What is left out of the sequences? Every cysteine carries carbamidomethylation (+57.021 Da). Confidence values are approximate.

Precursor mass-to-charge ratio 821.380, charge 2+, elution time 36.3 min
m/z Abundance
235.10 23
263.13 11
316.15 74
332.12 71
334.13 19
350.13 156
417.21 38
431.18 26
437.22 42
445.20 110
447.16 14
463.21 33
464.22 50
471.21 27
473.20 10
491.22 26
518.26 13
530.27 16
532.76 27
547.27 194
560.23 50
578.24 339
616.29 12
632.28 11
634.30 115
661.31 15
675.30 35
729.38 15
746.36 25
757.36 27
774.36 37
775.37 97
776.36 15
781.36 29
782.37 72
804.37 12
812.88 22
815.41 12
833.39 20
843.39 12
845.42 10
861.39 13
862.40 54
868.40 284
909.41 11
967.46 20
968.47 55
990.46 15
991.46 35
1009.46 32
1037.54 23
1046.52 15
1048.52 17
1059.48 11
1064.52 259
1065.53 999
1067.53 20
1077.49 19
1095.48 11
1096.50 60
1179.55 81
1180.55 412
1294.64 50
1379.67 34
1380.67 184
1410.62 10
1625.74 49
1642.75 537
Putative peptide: DFSLDPVSFSPSESK (prob. 99%)
Monoisotopic mass: 1640.7570 Da
Matched intensity: 40%
Backbone bonds with an ion: 9 of 14
Protein: alpha-glucosidase (PDIGIT_LOCUS1610, A0A9W4U4C5)
Protein positions: 454-468
Protein's organism: Periconia digitata
Measured neutral mass: 1640.745 Da
Order not shown by the fragments: D1-F2, P11-K15
Identified fragments: 235.10 = a2+; 316.15 = int. SLD; 332.12 = b3-H2O+; 350.13 = b3+; 445.20 = b4-H2O+; 463.21 = b4+; 518.26 = int. PVSFS; 532.76 = y10++; 547.27 = y5+; 560.23 = b5-H2O+; 578.24 = b5+; 616.29 = y6-H2O+; 634.30 = y6+; 675.30 = b6+; 746.36 = a7+; 774.36 = b7+; 781.36 = y7+; 833.39 = a8+; 843.39 = b8-H2O+; 861.39 = b8+; 868.40 = y8+; 967.46 = y9+; 990.46 = b9-H2O+; 1046.52 = y10-H2O+; 1064.52 = y10+; 1077.49 = b10-H2O+; 1095.48 = b10+; 1179.55 = y11+; 1379.67 = y13+

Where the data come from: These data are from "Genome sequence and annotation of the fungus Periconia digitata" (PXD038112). Organism of origin: Periconia digitata. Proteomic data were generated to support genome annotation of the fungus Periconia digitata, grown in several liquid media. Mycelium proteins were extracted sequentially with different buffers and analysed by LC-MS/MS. Sample conditions: strain: Y3 (CNCM I-4278); material: mycelium. Digestion of the proteins employed trypsin. Data acquired on timsTOF Pro.